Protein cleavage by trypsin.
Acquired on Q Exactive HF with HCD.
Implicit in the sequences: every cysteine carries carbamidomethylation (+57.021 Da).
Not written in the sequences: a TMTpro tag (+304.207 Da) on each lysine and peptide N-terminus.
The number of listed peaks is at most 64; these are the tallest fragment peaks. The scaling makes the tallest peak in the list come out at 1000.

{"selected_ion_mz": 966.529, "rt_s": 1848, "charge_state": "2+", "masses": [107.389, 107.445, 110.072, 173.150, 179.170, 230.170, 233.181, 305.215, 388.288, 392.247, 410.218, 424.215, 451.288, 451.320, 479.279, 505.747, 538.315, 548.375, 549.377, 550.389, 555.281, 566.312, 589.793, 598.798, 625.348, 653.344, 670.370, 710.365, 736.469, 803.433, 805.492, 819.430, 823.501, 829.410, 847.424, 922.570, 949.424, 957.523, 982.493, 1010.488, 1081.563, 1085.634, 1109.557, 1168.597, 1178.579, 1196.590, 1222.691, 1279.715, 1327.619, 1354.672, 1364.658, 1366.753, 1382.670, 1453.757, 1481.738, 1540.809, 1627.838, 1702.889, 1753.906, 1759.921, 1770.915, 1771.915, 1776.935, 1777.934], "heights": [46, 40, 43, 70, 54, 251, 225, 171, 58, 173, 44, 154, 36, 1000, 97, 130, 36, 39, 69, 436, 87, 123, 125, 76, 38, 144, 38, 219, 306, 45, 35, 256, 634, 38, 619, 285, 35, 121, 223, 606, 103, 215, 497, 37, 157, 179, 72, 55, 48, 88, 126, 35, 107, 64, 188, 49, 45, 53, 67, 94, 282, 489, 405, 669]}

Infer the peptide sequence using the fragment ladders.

Precursor m/z = 966.529, charge = 2+, neutral mass = 1931.043 Da.

The y-ion series, read from the C-terminus, with a start of 19.018 (water plus a proton):
y1 451.320: +432.302 = K(+304.21)
y2 550.389: +99.069 = V
y3 736.469: +186.080 = W
y4 823.501: +87.032 = S
y5 922.570: +99.069 = V
y6 1085.634: +163.064 = Y
y7 1222.691: +137.057 = H
y8 1279.715: +57.024 = G
y9 1366.753: +87.038 = S
y11 1540.809: +174.056 = a gap consistent with S + S
Beyond the last y ion, up to the whole peptide (MH+): 391.24 = S with the terminal +304.21

b ladder as read from the N-terminus, with a proton (1.007) as the base:
b1 392.247: +391.240 = S with the terminal +304.21
b2 479.279: +87.032 = S
b3 566.312: +87.033 = S
b4 653.344: +87.032 = S
b5 710.365: +57.021 = G
b6 847.424: +137.059 = H
b7 1010.488: +163.064 = Y
b8 1109.557: +99.069 = V
b9 1196.590: +87.033 = S
b10 1382.670: +186.080 = W
b11 1481.738: +99.068 = V
Beyond the last b ion, up to the whole peptide (MH+, less water): 432.30 = K(+304.21)

Calculated mass 1931.040 Da; matched peptide SSSSGHYVSWVK.

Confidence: very strong, 99%
Fragment annotation: 451.32 is y1, 823.50 is y4, 847.42 is b6, 1010.49 is b7, 1109.56 is b8, 550.39 is y2, 736.47 is y3, 922.57 is y5, 819.43 is a6, 982.49 is a7, 710.37 is b5, 1085.63 is y6, 1481.74 is b11, 1196.59 is b9, 392.25 is b1, 305.22 is cleaved tag, 1178.58 is b9-H2O, 424.22 is b6^2+, 653.34 is b4, 505.75 is b7^2+, 1364.66 is b10-H2O, 589.79 is b9-H2O^2+, 566.31 is b3, 957.52 is precursor-H2O^2+, 1382.67 is b10, 1081.56 is a8, 479.28 is b2, 1354.67 is a10, 555.28 is b8^2+, 598.80 is b9^2+, 1222.69 is y7, 1279.72 is y8, 1540.81 is y11, 110.07 is imm. H, 829.41 is b6-H2O, 625.35 is a4, 1168.60 is a9, 451.29 is a2, 538.32 is a3, 1366.75 is y9, 805.49 is y4-H2O